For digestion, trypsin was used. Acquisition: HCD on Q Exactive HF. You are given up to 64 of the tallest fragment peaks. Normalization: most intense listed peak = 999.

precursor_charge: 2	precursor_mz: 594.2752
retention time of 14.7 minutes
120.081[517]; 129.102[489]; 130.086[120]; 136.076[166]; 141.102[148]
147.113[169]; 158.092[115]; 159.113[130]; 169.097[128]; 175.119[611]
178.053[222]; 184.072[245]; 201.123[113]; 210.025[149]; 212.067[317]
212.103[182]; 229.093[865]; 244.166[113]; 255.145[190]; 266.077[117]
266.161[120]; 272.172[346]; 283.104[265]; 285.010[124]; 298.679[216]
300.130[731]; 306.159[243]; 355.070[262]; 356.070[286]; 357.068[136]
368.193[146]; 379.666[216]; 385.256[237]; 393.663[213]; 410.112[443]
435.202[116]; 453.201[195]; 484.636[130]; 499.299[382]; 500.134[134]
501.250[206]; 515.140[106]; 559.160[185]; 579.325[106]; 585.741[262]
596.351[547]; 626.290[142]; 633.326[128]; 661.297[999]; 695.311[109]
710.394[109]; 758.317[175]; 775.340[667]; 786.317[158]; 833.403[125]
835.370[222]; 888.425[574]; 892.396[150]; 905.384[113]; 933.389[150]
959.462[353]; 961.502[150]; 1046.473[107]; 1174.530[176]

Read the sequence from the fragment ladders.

Precursor m/z 594.2752 at 2+ works out to 1186.536 Da neutral mass.

Start at 19.018 (water plus a proton) and follow the y series from the C-terminus:
y1 175.119: +156.101 = R
y2 306.159: +131.040 = M
y3 435.202: +129.043 = E
y5 661.297: +226.095 = a gap (could be E + P, in either order)
y6 775.340: +114.043 = N
y7 888.425: +113.085 = L/I
y8 959.462: +71.037 = A
The last y ion falls 228.08 short of MH+, which corresponds to a gap (could be M + P, or N + N, in either order)

The b ladder begins at 1.007 (a proton) and is read from the N-terminus:
b2 229.093: +228.086 = a gap (could be M + P, or N + N, in either order)
b3 300.130: +71.037 = A

Together the steps give [228.086 Da]ALN[226.095 Da]EMR, with each open stretch written as its mass. Leu and Ile weigh the same, so both are written L.

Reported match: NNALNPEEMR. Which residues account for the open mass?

Gap 228.086 -> NN (228.086)
Gap 226.095 -> PE (226.095)
The peptide's calculated mass is 1186.540 Da.

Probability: 0.90
Fragment matches:
m/z 158.092: y1-NH3+
m/z 175.119: y1+
m/z 212.067: b2-NH3+
m/z 229.093: b2+
m/z 283.104: b3-NH3+
m/z 300.130: b3+
m/z 306.159: y2+
m/z 435.202: y3+
m/z 661.297: y5+
m/z 758.317: y6-NH3+
m/z 775.340: y6+
m/z 888.425: y7+
m/z 959.462: y8+